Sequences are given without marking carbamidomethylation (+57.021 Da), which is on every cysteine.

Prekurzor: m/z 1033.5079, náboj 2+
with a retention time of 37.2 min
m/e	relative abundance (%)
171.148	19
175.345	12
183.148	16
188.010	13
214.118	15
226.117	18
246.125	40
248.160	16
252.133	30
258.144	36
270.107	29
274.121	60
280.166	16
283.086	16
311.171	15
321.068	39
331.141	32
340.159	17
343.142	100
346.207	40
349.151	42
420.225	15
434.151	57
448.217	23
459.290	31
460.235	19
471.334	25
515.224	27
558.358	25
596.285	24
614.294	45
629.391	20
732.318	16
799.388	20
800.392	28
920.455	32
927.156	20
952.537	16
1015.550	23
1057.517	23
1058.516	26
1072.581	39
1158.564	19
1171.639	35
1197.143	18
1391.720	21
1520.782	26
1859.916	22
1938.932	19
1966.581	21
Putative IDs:
#1 ICCIGAGYVGGPTMAVIAQK [0.99]
Mods: only the fixed ones
Molecular formula: C89H148N24O26S3
Calculated monoisotopic mass: 2065.0159 Da
Precursor mass error: -7.1 ppm
Share of listed intensity explained: 40%
Source protein: UDP-glucose 6-dehydrogenase (Fjoh_0358, A5FN20)
Taxon: Flavobacterium johnsoniae
Neutral mass: 2065.001 Da
Order not fixed by the main ion series: I1-C2, I4-A6, G11-M14, A18-K20
Peak identities: 346.207 -> y3, 459.290 -> y4, 558.358 -> y5, 629.391 -> y6, 1015.550 -> y10, 1072.581 -> y11, 1171.639 -> y12, 1391.720 -> y14, 274.121 -> b2, 434.151 -> b3, 732.318 -> b7, 258.144 -> y2-17, 246.125 -> a2, 214.118 -> VGG internal, 311.171 -> VGGP internal, 331.141 -> CIG internal, 349.151 -> GAGY internal

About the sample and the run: The biological source of the sample is Flavobacterium johnsoniae UW101. Experimental condition: strain: UW101; material: soluble fraction; extract: SDS-PAGE gel bands, trypsin digest. Proteins were subjected to digestion with trypsin. For these measurements the instrument was Orbitrap Fusion Lumos.